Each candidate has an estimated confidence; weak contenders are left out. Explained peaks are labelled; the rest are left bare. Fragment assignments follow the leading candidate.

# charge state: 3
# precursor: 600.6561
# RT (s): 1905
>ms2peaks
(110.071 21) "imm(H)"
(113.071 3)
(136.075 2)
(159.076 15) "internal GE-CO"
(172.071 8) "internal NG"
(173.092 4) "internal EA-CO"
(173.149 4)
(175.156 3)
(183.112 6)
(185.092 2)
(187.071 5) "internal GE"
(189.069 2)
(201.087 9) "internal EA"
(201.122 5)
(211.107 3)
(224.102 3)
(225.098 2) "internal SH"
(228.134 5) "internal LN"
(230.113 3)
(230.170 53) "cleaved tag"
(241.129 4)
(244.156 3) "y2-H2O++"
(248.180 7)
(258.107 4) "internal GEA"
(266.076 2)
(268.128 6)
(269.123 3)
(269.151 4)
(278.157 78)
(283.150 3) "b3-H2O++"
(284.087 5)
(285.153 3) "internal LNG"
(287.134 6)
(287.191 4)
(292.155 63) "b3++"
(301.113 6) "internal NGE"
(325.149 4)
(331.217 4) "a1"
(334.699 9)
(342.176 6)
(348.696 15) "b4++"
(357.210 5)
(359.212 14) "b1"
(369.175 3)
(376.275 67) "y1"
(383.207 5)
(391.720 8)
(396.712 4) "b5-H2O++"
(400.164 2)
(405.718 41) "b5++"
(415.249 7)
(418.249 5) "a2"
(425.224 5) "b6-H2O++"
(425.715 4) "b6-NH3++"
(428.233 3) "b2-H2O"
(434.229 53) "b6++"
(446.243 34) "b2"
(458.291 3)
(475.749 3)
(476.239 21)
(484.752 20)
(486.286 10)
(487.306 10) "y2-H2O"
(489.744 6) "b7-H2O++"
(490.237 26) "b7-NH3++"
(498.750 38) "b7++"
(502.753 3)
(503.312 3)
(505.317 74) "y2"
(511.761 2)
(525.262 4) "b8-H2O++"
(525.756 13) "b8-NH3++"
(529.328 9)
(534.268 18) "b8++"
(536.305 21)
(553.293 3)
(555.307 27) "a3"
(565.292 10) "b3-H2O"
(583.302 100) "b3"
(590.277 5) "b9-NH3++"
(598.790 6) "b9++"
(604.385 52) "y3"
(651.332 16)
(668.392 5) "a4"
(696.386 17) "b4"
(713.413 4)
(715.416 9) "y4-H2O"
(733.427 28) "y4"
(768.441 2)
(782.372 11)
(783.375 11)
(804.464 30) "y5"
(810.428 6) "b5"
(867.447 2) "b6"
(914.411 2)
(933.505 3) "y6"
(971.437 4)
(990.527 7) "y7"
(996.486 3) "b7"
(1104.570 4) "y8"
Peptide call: (+229.16)-ESHLNGEAEVEK(+229.16)
How sure: 0.99
Modified residues: a TMT 6/10/11-plex tag on the N-terminus and a TMT 6/10/11-plex tag on K12
Calculated monoisotopic mass: 1798.9467 Da
Cleavages seen: 11 of 11
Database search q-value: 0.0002
Precursor neutral mass: 1798.946 Da

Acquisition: The proteins underwent trypsin digestion.